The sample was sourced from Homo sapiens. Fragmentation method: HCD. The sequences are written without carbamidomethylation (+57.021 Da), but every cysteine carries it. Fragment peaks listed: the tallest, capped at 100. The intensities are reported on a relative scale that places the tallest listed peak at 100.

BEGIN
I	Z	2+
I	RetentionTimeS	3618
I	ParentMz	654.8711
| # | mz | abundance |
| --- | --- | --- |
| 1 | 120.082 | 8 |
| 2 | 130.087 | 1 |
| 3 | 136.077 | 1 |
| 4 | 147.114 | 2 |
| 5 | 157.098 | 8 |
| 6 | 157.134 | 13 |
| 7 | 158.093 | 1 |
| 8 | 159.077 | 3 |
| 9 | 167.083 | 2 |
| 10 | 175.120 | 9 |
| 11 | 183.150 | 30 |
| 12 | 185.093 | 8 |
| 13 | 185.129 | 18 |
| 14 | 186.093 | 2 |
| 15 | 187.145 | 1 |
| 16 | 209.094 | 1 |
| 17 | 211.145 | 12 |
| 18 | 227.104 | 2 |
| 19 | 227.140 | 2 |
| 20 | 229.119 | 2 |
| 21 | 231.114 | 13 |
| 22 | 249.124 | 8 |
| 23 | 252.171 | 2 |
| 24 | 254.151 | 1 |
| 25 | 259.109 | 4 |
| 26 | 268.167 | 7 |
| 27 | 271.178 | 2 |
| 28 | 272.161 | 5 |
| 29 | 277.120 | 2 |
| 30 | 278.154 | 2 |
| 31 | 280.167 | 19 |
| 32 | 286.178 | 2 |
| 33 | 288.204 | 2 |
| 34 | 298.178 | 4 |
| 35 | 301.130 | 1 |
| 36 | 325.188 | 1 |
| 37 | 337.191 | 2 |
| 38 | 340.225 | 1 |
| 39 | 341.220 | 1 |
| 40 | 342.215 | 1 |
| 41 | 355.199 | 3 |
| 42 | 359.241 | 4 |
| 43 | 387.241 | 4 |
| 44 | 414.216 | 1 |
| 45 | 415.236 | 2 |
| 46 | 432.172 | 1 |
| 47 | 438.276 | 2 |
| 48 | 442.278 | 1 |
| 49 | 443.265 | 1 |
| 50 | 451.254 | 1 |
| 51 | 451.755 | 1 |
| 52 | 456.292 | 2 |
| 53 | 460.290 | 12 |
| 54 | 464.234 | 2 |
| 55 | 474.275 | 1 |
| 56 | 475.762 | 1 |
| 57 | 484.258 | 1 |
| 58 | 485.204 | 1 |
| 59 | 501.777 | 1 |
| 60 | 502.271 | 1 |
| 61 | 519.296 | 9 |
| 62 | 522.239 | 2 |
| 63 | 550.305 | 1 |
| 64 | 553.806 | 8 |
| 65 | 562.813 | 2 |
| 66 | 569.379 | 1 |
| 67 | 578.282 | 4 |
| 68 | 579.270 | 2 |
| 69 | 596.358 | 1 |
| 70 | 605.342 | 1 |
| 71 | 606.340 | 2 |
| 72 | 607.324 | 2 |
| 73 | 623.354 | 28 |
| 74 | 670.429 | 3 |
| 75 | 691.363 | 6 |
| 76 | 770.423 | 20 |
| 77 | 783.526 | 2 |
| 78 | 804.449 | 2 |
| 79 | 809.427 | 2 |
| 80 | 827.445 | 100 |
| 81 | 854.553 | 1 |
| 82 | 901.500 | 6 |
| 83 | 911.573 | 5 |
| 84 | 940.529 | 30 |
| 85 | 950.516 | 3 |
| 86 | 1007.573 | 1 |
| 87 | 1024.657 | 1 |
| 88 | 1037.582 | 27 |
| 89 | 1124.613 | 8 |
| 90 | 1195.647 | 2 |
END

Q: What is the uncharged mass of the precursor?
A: Using (m/z − 1.00728) × 2, the mass is 1307.728 Da.

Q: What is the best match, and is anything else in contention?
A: LASPLGFYTALR (confidence 99%)

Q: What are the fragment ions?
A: imm(F) = 120.082 | imm(Y) = 136.077 | internal SP-CO = 157.098 | a2 = 157.134 | y1-NH3 = 158.093 | internal AS = 159.077 | internal SP-H2O = 167.083 | y1 = 175.120 | internal PL-CO = 183.150 | internal SP = 185.093 | b2 = 185.129 | internal PL = 211.145 | b3-H2O = 254.151 | internal PLG = 268.167 | y2-NH3 = 271.178 | b3 = 272.161 | internal SPL-H2O = 280.167 | internal TAL = 286.178 | y2 = 288.204 | internal SPL = 298.178 | y3-NH3 = 342.215 | internal SPLG = 355.199 | y3 = 359.241 | internal PLGF = 415.236 | y4-H2O = 442.278 | y4-NH3 = 443.265 | y4 = 460.290 | y9^2+ = 519.296 | y10-H2O^2+ = 553.806 | y10^2+ = 562.813 | y5-H2O = 605.342 | y5 = 623.354 | y6 = 770.423 | y7-H2O = 809.427 | y7 = 827.445 | y8 = 940.529 | y9 = 1037.582 | y10 = 1124.613 | y11 = 1195.647

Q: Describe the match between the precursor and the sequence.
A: m/z calculated: 654.8692. Resulting error: +3.0 ppm.